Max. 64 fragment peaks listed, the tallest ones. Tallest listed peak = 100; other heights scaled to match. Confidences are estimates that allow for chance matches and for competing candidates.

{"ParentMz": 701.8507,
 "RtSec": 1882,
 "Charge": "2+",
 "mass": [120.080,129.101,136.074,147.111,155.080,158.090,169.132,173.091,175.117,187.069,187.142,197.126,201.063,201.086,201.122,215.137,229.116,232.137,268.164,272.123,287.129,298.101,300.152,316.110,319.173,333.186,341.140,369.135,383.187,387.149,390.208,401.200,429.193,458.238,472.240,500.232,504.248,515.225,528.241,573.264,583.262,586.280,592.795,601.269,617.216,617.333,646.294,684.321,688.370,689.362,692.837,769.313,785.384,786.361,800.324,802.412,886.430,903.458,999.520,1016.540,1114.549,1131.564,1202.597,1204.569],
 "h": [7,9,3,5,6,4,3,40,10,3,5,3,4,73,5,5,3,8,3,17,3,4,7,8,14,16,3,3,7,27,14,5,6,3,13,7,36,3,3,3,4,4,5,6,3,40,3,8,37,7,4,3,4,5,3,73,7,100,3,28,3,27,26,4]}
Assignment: AEADLTNALNASGR
Certainty: 99%
Modifications: none; Chemical formula: C56H95N19O23; Monoisotopic mass: 1401.6848 Da; Mass error: +1.4 ppm; Backbone bonds with an ion: 12 of 13; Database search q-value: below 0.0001; From protein: Threonine--tRNA ligase, cytoplasmic (tars-1, P52709); Protein positions: 515-528; Species: Caenorhabditis elegans; Measured neutral mass: 1401.687 Da; Stretches of unproven order: A1-E2
Assigned peaks: 175.12 [y1], 232.14 [y2], 319.17 [y3], 390.21 [y4], 504.25 [y5], 617.33 [y6], 688.37 [y7], 802.41 [y8], 903.46 [y9], 1016.54 [y10], 1131.56 [y11], 1202.60 [y12], 201.09 [b2], 272.12 [b3], 387.15 [b4], 500.23 [b5], 786.36 [b8], 158.09 [y1-NH3], 785.38 [y8-NH3], 886.43 [y9-NH3], 999.52 [y10-NH3], 1114.55 [y11-NH3], 592.80 [y12-H2O^2], 369.14 [b4-H2O], 583.26 [b6-H2O], 173.09 [a2], 472.24 [a5], 692.84 [precursor-H2O^2], 187.07 [int. AD], 187.14 [int. LT-CO], 197.13 [int. LT-H2O], 201.12 [int. DL-CO], 215.14 [int. LT], 229.12 [int. DL], 298.10 [int. EAD-H2O], 300.15 [int. ADL], 316.11 [int. EAD], 401.20 [int. ADLT], 429.19 [int. EADL]

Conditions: The sample was sourced from Caenorhabditis elegans. Sample conditions: material: embryos; treatment: heat stress (26 °C); extract: GFP-Trap immunoprecipitation. Digestion of the proteins employed trypsin. Acquisition: HCD on Orbitrap Exploris 480.